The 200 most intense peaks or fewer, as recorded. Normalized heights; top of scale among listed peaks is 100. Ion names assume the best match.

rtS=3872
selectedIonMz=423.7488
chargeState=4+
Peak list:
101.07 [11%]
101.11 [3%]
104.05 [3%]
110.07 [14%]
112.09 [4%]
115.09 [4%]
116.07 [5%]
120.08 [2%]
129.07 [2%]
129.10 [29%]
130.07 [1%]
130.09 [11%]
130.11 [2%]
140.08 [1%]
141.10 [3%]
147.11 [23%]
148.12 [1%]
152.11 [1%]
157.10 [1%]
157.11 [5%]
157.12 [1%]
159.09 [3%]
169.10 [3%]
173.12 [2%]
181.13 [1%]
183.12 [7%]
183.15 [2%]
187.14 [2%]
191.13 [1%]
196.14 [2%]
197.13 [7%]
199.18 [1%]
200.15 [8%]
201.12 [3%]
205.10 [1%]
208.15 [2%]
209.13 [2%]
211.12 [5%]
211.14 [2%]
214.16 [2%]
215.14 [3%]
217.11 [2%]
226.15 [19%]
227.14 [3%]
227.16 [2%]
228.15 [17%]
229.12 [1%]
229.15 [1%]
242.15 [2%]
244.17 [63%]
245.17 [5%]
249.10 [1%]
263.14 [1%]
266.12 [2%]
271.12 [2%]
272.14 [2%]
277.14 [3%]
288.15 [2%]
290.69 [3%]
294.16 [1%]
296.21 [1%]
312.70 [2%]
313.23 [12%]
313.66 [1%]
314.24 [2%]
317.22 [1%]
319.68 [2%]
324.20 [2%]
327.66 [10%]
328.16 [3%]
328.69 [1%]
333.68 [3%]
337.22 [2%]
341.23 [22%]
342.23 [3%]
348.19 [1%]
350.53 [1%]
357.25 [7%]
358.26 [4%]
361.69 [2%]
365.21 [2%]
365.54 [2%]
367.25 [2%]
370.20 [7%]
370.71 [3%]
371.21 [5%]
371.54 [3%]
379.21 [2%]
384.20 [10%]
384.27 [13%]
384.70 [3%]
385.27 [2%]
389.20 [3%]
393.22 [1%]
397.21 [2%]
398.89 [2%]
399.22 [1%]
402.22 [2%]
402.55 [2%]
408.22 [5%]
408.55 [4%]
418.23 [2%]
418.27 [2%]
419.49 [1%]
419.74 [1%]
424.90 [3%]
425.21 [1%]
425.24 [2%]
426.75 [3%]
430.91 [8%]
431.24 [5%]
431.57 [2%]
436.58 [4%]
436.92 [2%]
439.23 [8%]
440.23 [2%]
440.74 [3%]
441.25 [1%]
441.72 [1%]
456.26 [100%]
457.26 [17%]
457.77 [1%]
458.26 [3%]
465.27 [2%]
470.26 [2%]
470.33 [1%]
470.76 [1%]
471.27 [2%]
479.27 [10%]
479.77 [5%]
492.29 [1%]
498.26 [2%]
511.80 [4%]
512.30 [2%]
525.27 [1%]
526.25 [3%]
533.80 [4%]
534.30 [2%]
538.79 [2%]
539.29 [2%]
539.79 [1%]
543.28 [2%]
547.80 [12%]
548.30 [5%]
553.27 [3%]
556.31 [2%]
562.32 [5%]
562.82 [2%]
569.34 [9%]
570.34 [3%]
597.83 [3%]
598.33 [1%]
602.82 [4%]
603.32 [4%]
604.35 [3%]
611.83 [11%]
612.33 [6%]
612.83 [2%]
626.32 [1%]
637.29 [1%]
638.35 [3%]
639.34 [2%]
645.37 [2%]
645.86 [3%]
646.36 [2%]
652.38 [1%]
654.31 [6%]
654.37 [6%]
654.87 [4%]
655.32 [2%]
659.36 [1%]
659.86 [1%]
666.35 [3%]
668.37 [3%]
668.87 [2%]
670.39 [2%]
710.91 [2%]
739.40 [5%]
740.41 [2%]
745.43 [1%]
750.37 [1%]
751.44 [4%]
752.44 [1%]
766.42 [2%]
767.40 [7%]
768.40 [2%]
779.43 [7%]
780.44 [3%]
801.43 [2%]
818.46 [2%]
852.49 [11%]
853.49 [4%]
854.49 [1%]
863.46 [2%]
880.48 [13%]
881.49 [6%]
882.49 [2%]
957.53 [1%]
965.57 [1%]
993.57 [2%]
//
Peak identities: 147.11 -> y1, 244.17 -> y2, 357.25 -> y3, 470.33 -> y4, 511.80 -> y8 2+, 562.32 -> y9 2+, 228.15 -> b2, 341.23 -> b3, 456.26 -> b4, 569.34 -> b5, 670.39 -> b6, 801.43 -> b7, 957.53 -> b8, 479.27 -> b8 2+, 547.80 -> b9 2+, 611.83 -> b10 2+, 408.22 -> b10 3+, 668.37 -> b11 2+, 129.10 -> y1-H2O, 130.09 -> y1-NH3, 226.15 -> y2-H2O, 227.14 -> y2-NH3, 211.12 -> b2-NH3, 324.20 -> b3-NH3, 439.23 -> b4-NH3, 652.38 -> b6-H2O, 470.26 -> b8-H2O 2+, 538.79 -> b9-H2O 2+, 539.29 -> b9-NH3 2+, 602.82 -> b10-H2O 2+, 603.32 -> b10-NH3 2+, 659.36 -> b11-H2O 2+, 200.15 -> a2, 313.23 -> a3, 419.49 -> parent-NH3 4+, 183.15 -> int LP-CO, 187.14 -> int LT-CO, 197.13 -> int LT-H2O, 201.12 -> int LD-CO, 211.14 -> int LP, 214.16 -> int QI-CO, 215.14 -> int LT, 229.12 -> int LD, 242.15 -> int QI, 266.12 -> int HQ, 288.15 -> int MR, 379.21 -> int HQI, 389.20 -> int TMR, 425.21 -> int MRH, 492.29 -> int HQIL, 526.25 -> int TMRH, 553.27 -> int MRHQ, 101.07 -> imm(Q), 101.11 -> imm(K), 104.05 -> imm(M), 110.07 -> imm(H), 112.09 -> imm(R-NH3), 130.11 -> y1-H2O M+1, 148.12 -> y1 M+1, 227.16 -> y2-H2O M+1, 229.15 -> b2 M+1, 245.17 -> y2 M+1, 314.24 -> a3 M+1, 342.23 -> b3 M+1, 408.55 -> b10 3+ M+1, 419.74 -> parent-NH3 4+ M+1, 440.23 -> b4-NH3 M+1, 457.26 -> b4 M+1, 458.26 -> b4 M+2, 470.76 -> b8-H2O 2+ M+1, 479.77 -> b8 2+ M+1, 512.30 -> y8 2+ M+1, 539.79 -> b9-NH3 2+ M+1, 548.30 -> b9 2+ M+1, 562.82 -> y9 2+ M+1, 570.34 -> b5 M+1, 612.33 -> b10 2+ M+1, 612.83 -> b10 2+ M+2, 668.87 -> b11 2+ M+1
Rank 1: RALDLTMRHQILPK
Confidence: 99%
PTMs: none | Molecular formula: C74H130N24O19S | Theoretical neutral mass: 1690.9665 Da | Error: -0.2 ppm | Matched intensity: 62% | Cleavages seen: 12 of 13 | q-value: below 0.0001 | Taxon: Mus musculus

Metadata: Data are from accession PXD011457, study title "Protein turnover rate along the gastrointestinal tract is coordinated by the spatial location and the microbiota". Organism of origin: Mus musculus. enzyme=trypsin. Spectra were acquired by HCD fragmentation.